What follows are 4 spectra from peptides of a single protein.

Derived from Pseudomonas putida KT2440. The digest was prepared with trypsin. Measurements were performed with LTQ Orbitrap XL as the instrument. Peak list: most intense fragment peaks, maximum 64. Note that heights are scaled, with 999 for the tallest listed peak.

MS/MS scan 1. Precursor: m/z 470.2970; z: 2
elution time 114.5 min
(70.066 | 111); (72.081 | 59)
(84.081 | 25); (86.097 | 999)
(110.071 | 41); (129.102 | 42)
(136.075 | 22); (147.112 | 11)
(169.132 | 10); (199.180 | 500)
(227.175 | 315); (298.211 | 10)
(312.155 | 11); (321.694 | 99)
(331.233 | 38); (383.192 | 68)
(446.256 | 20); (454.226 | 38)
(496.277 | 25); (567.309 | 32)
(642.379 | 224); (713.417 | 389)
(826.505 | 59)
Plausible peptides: {"ILAPVDAIK": 0.99}
Peak assignments: {"70.066": "imm(P)", "72.081": "imm(V)", "84.081": "imm(K-NH3)", "86.097": "imm(L/I)", "129.102": "y1-H2O", "147.112": "y1", "199.180": "a2", "227.175": "b2", "298.211": "b3", "312.155": "internal-PVD", "321.694": "y6 2+", "331.233": "y3", "383.192": "internal-APVD", "446.256": "y4", "496.277": "internal-PVDAI", "642.379": "y6", "713.417": "y7", "826.505": "y8"}

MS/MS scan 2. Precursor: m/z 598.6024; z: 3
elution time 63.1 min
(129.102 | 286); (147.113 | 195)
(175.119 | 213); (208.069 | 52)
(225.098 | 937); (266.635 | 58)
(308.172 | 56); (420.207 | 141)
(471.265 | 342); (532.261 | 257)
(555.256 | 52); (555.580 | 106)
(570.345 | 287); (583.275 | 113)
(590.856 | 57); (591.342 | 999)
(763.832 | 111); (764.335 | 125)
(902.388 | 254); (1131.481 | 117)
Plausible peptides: {"SHVAHMTQGDFYGSEK": 0.90}
Peak assignments: {"129.102": "y1-H2O", "147.113": "y1", "225.098": "b2", "266.635": "b5 2+", "308.172": "internal-HVA", "420.207": "y4", "532.261": "b5", "583.275": "y5", "902.388": "y8", "1131.481": "y10"}

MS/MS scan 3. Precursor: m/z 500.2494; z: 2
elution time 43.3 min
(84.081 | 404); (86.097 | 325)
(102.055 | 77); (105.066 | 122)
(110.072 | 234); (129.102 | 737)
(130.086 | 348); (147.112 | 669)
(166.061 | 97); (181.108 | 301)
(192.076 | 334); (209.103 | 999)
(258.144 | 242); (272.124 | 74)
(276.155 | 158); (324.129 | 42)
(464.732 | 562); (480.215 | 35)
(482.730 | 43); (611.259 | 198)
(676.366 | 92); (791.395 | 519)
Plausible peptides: {"AHDGVMIEK": 0.99}
Peak assignments: {"84.081": "imm(K-NH3)", "86.097": "imm(L/I)", "102.055": "imm(E)", "110.072": "imm(H)", "129.102": "y1-H2O", "130.086": "y1-NH3", "147.112": "y1", "181.108": "a2", "209.103": "b2", "258.144": "y2-H2O", "272.124": "internal-DGV", "276.155": "y2", "324.129": "b3", "464.732": "y8 2+", "480.215": "b5", "611.259": "b6", "676.366": "y6", "791.395": "y7"}

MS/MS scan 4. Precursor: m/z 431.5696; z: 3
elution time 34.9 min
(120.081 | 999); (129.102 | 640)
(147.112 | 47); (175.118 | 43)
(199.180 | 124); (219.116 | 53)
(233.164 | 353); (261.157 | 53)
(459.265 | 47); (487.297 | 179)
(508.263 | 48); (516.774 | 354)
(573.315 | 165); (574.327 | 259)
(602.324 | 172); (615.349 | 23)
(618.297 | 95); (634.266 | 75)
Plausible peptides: {"FLDTNKSPSRK": 0.99}
Peak assignments: {"120.081": "imm(F)", "129.102": "y1-H2O", "147.112": "y1", "233.164": "a2", "261.157": "b2", "459.265": "y8 2+", "487.297": "y4", "508.263": "y9-NH3 2+", "516.774": "y9 2+", "573.315": "y10 2+", "574.327": "y5"}

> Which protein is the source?
Isocitrate dehydrogenase [NADP] (idh, Q88FS1).

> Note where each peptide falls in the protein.
SHVAHMTQGDFYGSEK (172-187), AHDGVMIEK (494-502), ILAPVDAIK (519-527), FLDTNKSPSRK (641-651).

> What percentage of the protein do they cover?
45 of 741 amino acid residues (6%).